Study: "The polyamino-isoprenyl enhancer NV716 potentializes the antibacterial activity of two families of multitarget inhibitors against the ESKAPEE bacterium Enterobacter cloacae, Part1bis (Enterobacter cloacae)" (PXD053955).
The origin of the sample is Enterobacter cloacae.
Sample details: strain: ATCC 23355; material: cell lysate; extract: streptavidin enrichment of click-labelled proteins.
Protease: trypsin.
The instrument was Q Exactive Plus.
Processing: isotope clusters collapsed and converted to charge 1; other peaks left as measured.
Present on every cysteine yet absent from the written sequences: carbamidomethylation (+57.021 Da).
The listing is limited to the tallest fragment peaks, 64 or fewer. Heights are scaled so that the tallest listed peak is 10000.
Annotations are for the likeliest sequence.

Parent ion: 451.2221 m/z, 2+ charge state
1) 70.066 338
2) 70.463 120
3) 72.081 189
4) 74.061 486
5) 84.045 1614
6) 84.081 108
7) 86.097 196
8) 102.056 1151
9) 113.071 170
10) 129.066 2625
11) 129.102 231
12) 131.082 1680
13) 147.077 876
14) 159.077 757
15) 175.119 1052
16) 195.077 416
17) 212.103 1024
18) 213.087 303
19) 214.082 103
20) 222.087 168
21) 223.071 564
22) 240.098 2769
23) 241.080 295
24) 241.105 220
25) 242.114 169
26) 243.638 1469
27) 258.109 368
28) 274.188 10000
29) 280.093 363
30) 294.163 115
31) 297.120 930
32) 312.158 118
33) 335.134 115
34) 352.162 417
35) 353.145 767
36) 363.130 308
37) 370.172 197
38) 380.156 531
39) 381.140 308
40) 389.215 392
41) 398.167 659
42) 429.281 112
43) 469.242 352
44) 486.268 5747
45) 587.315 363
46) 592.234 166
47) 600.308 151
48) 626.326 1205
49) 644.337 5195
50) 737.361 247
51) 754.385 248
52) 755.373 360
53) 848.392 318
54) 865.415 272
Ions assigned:
70.07  imm(P)
72.08  imm(V)
74.06  imm(T)
84.05  imm(E-H2O)
102.06  a1
131.08  int(GT-CO)
159.08  int(GT)
175.12  y1
213.09  int(PD)
240.10  b2-H2O
241.08  b2-NH3
243.64  y4²⁺
258.11  b2
274.19  y2
294.16  y5²⁺
297.12  b3-H2O
312.16  int(PDV)
389.22  y3
398.17  b4-H2O
469.24  y4-NH3
486.27  y4
587.32  y5
626.33  y6-H2O
644.34  y6
754.39  y7-H2O
755.37  y7-NH3
Likeliest peptide: EQGTPDVR - 99%
Chemical formula: C36H60N12O15 | Calculated monoisotopic mass: 900.4301 Da | Mass error: -0.5 ppm | Intensity explained: 77% | Measured neutral mass: 900.430 Da | Stretches of unproven order: E1-Q2